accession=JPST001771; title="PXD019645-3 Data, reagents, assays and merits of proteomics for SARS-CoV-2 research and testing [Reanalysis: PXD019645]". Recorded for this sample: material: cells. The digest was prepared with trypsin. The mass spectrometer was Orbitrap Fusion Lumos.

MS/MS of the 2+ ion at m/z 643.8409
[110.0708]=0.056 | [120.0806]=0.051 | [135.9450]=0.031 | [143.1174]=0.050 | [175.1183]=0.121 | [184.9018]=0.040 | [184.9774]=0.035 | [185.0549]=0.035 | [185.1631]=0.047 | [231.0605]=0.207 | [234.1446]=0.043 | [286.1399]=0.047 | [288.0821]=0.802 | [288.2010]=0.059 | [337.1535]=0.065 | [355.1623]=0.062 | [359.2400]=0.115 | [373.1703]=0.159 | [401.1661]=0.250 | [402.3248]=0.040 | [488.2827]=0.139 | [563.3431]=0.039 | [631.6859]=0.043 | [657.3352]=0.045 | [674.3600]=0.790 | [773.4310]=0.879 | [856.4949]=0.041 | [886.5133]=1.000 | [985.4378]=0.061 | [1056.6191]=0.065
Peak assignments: y1 175.1183; y2 288.2010; y3 359.2400; y4 488.2827; y5 674.3600; y6 773.4310; y7 886.5133; y9 1056.6191; b2 231.0605; b3 288.0821; b4 401.1661; y5-NH3 657.3352; a4 373.1703; int. DGL 286.1399
Possible sequences:
* DDGLLVWEAIR [99%]
Precursor error: +0.5 ppm; Bond coverage: 9 of 10; Measured neutral mass: 1285.667 Da; Order not shown by the fragments: none